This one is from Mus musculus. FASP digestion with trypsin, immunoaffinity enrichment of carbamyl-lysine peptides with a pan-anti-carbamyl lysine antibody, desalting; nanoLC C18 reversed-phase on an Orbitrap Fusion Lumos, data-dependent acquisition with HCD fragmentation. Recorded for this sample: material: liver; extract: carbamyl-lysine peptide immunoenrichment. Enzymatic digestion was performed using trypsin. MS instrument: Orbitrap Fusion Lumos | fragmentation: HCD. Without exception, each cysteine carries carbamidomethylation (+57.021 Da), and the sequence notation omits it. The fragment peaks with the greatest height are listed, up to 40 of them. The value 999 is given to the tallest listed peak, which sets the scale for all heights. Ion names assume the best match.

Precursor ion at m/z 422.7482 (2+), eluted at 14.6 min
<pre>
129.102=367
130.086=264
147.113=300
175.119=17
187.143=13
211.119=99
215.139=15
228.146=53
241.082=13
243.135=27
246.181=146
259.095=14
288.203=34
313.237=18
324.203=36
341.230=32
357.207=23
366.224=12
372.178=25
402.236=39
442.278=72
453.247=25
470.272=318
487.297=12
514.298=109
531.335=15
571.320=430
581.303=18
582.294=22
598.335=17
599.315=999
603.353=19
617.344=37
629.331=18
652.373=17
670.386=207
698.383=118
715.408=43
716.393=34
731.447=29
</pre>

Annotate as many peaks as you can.
* 599.32 = b5
* 571.32 = a5
* 129.10 = y1-H2O
* 470.27 = b4
* 147.11 = y1
* 130.09 = y1-NH3
* 670.39 = a6
* 246.18 = y2
* 698.38 = b6
* 211.12 = b2-NH3
* 442.28 = a4
* 228.15 = b2
* 617.34 = y5
* 324.20 = b3-NH3
* 341.23 = b3
* 243.14 = int LE
* 453.25 = b4-NH3
* 372.18 = int LEE
* 582.29 = b5-NH3
* 581.30 = b5-H2O
* 313.24 = a3
* 215.14 = int LE-CO
* 259.10 = int EE
* 241.08 = int EE-H2O

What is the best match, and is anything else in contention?
ARLEEVK, 95%

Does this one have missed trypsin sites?
1 in total, after R2.

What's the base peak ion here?
m/z 599.315 is assigned as b5, that is, the first 5 residues (ARLEE), charge 1+.

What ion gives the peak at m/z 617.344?
The m/z 617.344 peak is y5, meaning the last 5 residues (LEEVK), charge 1+.